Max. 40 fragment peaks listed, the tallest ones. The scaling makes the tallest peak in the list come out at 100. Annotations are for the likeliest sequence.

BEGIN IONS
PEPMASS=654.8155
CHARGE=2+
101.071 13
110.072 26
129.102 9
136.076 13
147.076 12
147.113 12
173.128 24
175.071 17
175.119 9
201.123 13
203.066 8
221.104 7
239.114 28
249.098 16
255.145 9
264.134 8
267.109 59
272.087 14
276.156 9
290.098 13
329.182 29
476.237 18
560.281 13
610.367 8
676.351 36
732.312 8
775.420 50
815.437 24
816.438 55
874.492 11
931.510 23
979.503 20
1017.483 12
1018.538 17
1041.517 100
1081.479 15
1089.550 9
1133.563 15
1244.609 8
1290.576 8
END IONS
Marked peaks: 147.113 -> y1+ +K, 276.156 -> y2+ +E, 476.237 -> y4+ +AE, 676.351 -> y6+ +SI, 775.420 -> y7+ +V, 874.492 -> y8+ +V, 931.510 -> y9+ +G, 1018.538 -> y10+ +S, 1133.563 -> y11+ +D, 175.071 -> b2+ +SS, 290.098 -> b3+ +D, 129.102 -> y1-H2O+, 272.087 -> b3-H2O+, 147.076 -> a2+
Top candidate: SSDSGVVSIAEEK at M+1
Probability: 90%
Alternatives: none close
Calculated mass: 1306.6252 Da; Share of listed intensity explained: 32%

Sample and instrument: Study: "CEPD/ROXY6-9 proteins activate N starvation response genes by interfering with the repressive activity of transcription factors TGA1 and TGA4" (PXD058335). The biological source of the sample is Arabidopsis thaliana. Conditions of this sample: strain: Col-0; material: root; treatment: biotin 150 µM, 1 h; extract: streptavidin pull-down of biotinylated proteins. The digest was prepared with trypsin. Mass spectrometer used: Q Exactive HF. The software merged each recognised isotope cluster into one peak at charge 1.